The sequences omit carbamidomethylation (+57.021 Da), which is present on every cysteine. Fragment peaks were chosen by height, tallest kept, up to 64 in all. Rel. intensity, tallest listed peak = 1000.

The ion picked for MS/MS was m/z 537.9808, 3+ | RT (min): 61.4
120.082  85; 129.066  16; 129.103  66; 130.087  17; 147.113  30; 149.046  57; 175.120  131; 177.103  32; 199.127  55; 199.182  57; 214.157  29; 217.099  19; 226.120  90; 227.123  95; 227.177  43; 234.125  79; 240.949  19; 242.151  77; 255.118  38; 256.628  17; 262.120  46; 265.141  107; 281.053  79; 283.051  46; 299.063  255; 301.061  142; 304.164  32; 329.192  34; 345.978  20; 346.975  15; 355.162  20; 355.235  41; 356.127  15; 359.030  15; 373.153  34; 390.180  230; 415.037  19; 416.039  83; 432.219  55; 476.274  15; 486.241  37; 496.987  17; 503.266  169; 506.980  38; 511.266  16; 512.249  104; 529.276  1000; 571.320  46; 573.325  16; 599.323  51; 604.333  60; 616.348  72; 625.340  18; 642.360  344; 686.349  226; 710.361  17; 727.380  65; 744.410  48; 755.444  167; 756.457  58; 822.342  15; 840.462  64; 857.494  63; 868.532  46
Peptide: NFQIIQLIIPQER 99%
Modifications: none; Elemental formula: C74H122N20O20; Calculated mass: 1610.9144 Da; Explained intensity: 67%; Backbone bonds with an ion: 11 of 12; Species: Homo sapiens; Neutral mass: 1610.921 Da; Order not shown by the fragments: N1-F2
Interpreted peaks: 120.082 [imm. F] | 175.120 [y1] | 199.182 [int(II-28)] | 214.157 [int(QI-28)] | 226.120 [int(PQ)] | 227.177 [int(II)] | 234.125 [a2] | 242.151 [int(QI)] | 256.628 [y4-17^2+] | 262.120 [b2] | 265.141 [y4^2+] | 304.164 [y2] | 355.162 [int(PQE)] | 355.235 [int(QII)] | 373.153 [b3-17] | 390.180 [b3] | 432.219 [y3] | 486.241 [b4-17] | 503.266 [b4] | 511.266 [y4-18] | 512.249 [y4-17] | 529.276 [y4] | 599.323 [b5-17] | 616.348 [b5] | 625.340 [y5-17] | 642.360 [y5] | 727.380 [b6-17] | 744.410 [b6] | 755.444 [y6] | 840.462 [b7-17] | 857.494 [b7] | 868.532 [y7]

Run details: The biological material was derived from Homo sapiens. enzyme=trypsin. Peptides were fragmented with HCD.